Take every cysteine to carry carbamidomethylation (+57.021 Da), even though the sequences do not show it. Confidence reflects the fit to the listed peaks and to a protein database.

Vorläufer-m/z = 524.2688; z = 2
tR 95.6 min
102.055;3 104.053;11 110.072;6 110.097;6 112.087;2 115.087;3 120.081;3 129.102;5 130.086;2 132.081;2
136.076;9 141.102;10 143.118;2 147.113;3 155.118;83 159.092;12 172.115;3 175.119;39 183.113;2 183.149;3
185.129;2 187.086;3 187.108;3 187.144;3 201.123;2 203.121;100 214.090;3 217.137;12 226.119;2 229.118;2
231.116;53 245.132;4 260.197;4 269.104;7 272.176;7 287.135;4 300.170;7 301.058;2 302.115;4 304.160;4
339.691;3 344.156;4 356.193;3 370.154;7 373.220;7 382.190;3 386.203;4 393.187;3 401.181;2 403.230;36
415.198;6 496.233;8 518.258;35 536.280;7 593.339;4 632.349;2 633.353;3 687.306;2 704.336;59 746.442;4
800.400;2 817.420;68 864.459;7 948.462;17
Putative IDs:
#1 VMLWDVER (prob. 0.99)
PTMs: none | Molecular formula: C47H74N12O13S | Precursor error: +1.1 ppm | Matched intensity: 68% | Backbone bonds with an ion: 7 of 7 | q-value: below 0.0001 | Source protein: Ion transport domain-containing protein (CHLRE_10g434600v5, A0A2K3DA34) | Observed mass: 1046.523 Da
Fragment assignments: 175.119 = y(1) +R, 304.160 = y(2) +E, 403.230 = y(3) +V, 518.258 = y(4) +D, 704.336 = y(5) +W, 817.420 = y(6) +L, 948.462 = y(7) +M, 231.116 = b(2) +VM, 287.135 = y(2)-NH3, 386.203 = y(3)-NH3, 687.306 = y(5)-NH3, 344.156 = y(5)-NH3++, 800.400 = y(6)-NH3, 203.121 = a(2), 201.123 = int(VE-CO), 217.137 = int(ML-CO), 229.118 = int(VE), 245.132 = int(ML), 272.176 = int(LW-CO), 300.170 = int(LW), 302.115 = int(WD), 401.181 = int(WDV), 415.198 = int(LWD), 102.055 = immonium E, 104.053 = immonium M, 112.087 = immonium R-NH3, 159.092 = immonium W

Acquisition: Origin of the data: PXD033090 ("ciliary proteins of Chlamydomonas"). Biological source: Chlamydomonas reinhardtii. Experimental condition: strain: 21gr (CC-1690, mt+); genotype: wild type; material: cilia. Enzyme: trypsin. Acquired on Q Exactive HF with HCD.